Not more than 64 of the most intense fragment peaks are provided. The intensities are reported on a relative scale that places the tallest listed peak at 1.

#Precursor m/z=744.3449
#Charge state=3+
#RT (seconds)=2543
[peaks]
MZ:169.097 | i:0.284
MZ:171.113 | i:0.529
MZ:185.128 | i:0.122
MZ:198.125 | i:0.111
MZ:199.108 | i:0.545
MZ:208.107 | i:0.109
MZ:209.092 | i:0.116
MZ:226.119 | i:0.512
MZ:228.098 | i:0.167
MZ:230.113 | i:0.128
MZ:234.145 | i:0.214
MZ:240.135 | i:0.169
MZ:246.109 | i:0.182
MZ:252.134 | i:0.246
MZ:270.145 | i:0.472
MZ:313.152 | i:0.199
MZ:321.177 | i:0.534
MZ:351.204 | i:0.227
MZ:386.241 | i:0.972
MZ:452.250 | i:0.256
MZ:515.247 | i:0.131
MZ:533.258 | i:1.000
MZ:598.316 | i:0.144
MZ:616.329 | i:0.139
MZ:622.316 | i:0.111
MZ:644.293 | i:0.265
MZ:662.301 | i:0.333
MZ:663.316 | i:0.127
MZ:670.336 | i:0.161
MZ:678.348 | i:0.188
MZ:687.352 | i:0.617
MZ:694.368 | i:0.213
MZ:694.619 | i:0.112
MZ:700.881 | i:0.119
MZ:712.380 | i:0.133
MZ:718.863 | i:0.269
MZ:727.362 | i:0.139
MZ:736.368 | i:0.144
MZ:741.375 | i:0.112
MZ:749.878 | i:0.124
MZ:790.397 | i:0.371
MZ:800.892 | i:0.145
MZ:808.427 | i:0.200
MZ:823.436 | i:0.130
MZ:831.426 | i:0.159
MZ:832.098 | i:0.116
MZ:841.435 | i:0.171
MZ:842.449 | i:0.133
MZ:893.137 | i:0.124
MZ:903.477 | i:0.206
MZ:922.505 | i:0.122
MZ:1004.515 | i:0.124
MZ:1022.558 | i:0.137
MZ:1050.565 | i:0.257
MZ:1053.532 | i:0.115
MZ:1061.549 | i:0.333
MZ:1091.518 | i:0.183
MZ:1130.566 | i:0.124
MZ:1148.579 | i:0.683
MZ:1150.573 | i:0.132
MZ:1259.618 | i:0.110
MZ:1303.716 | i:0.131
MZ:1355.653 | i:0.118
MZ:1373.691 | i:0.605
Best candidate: unidentified

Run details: Species sampled: Mus musculus. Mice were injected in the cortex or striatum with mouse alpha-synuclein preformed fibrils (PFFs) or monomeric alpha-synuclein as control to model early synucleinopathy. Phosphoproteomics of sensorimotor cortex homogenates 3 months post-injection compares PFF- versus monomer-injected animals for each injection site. Enzyme: trypsin. These are HCD spectra acquired on Orbitrap Fusion Lumos.